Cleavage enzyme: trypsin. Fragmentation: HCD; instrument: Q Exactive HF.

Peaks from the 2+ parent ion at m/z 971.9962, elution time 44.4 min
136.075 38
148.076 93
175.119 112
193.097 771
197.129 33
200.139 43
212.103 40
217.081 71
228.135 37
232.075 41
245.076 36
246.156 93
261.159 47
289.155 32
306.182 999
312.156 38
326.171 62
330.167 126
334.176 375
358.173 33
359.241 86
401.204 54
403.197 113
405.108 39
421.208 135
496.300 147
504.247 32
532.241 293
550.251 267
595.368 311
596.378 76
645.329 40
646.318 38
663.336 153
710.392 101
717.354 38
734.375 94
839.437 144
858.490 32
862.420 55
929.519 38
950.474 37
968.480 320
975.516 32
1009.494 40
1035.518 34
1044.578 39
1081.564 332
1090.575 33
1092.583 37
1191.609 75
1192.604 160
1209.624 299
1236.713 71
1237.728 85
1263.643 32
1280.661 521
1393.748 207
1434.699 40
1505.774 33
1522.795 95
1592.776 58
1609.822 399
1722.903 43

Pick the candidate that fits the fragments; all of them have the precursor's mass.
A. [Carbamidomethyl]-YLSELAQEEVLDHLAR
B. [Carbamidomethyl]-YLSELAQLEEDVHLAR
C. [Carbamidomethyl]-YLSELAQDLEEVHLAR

Chosen: B ([Carbamidomethyl]-YLSELAQLEEDVHLAR). For the b and y ions, the match counts are 17 for A, 21 for B and 18 for C.

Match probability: 85%
Fragment assignments:
  136.075 immonium Y
  175.119 y1
  193.097 a1
  217.081 internal SE
  245.076 internal ED
  246.156 y2
  306.182 a2
  312.156 internal LSE-H2O
  330.167 internal LSE
  334.176 b2
  359.241 y3
  401.204 internal SELA
  403.197 b3-H2O
  421.208 b3
  496.300 y4
  532.241 b4-H2O
  550.251 b4
  595.368 y5
  645.329 b5-H2O
  663.336 b5
  710.392 y6
  734.375 b6
  839.437 y7
  950.474 y8-H2O
  968.480 y8
  975.516 b8
  1081.564 y9
  1191.609 y10-H2O
  1192.604 y10-NH3
  1209.624 y10
  1263.643 y11-NH3
  1280.661 y11
  1393.748 y12
  1505.774 y13-NH3
  1522.795 y13
  1609.822 y14
  1722.903 y15